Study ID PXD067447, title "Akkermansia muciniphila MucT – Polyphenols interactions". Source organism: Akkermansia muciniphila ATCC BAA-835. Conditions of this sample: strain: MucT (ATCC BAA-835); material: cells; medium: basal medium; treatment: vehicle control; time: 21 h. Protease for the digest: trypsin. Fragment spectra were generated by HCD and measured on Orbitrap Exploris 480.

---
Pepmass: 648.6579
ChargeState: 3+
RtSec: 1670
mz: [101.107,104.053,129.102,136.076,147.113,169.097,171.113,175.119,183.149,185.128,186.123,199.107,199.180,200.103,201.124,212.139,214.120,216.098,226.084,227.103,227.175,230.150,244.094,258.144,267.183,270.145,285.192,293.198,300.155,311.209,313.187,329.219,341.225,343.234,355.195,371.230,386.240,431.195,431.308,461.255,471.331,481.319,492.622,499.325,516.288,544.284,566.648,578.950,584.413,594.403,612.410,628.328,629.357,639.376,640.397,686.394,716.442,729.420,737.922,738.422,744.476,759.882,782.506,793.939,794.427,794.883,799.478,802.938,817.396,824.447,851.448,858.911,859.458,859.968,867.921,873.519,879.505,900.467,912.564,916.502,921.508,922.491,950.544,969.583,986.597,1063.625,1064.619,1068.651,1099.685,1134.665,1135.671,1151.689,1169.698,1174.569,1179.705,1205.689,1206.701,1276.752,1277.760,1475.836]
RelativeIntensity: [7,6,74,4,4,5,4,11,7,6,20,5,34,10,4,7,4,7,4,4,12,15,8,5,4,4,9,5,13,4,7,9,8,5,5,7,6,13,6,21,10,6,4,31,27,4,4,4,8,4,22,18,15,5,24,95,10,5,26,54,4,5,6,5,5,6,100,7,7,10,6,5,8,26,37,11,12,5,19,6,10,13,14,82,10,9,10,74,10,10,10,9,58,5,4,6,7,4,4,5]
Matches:
* MKFPDAMTTPPVPASPEK [toss-up, 60%]
* something unlisted [toss-up, 40%]
Assignments:
147.11  y1
628.33  y6
824.45  y8
921.51  y9
461.26  y9^2
129.10  y1-H2O
258.14  y2-H2O
355.20  y3-H2O
101.11  immonium K
104.05  immonium M
Further peaks fit a co-eluting peptide: KTVGIIGLGNIGR, 2+, precursor 649.40. Ions: y1 175.12, b2 230.15, b3 329.22, b4 386.24, b5 499.33, y5 516.29, b6 612.41, y7 686.39, y8 799.48, y9 912.56, y10 969.58, y11 1068.65, y12 1169.70